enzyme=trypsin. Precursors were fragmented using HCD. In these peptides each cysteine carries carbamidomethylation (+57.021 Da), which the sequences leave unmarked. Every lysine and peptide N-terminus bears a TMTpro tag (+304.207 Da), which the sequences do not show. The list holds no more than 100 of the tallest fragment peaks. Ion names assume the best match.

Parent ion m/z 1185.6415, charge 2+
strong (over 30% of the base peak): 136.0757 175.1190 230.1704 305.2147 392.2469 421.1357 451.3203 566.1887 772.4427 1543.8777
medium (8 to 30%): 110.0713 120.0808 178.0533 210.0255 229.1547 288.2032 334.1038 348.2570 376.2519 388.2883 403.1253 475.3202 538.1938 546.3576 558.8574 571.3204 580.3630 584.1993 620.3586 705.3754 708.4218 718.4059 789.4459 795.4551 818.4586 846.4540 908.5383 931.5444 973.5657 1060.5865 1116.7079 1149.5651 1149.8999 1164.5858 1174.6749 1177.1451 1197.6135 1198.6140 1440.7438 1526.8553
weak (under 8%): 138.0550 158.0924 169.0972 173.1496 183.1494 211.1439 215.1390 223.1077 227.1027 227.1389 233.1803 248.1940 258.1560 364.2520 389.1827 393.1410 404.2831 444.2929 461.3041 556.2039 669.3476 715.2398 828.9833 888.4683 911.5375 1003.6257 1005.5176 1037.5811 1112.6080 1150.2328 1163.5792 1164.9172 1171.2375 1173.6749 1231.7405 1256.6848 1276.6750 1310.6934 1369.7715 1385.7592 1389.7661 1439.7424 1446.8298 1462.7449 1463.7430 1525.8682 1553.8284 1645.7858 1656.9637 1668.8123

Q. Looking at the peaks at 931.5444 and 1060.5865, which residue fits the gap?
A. Difference 129.0421, in line with glutamate (E) (residue mass 129.0426).

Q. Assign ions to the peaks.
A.
451.32,y1 +K
580.36,y2 +E
708.42,y3 +Q
795.46,y4 +S
908.54,y5 +L
1037.58,y6 +E
1197.61,y7 +C
1310.69,y8 +I
1439.74,y9 +E
392.25,b1 +S
705.38,b4 +PSE
818.46,b5 +L
931.54,b6 +L
1060.59,b7 +E
1173.67,b8 +I
1462.74,b10 +CE
364.25,a1
461.30,a2
305.21,intact tag
1174.67,b8+i
1198.61,y7+i
1440.74,y9+i
1463.74,b10+i

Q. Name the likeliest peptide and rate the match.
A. SPSELLEICELSQEK [confident]

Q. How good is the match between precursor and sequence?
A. Theoretical m/z = 1185.6395, thus error = +1.7 ppm.

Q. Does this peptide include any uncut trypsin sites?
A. None were missed.

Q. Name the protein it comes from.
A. N-lysine methyltransferase SMYD2 (Smyd2, Q8R5A0, Mus musculus), residues 313 to 327.

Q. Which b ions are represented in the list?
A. b1, b4, b5, b6, b7, b8 and b10.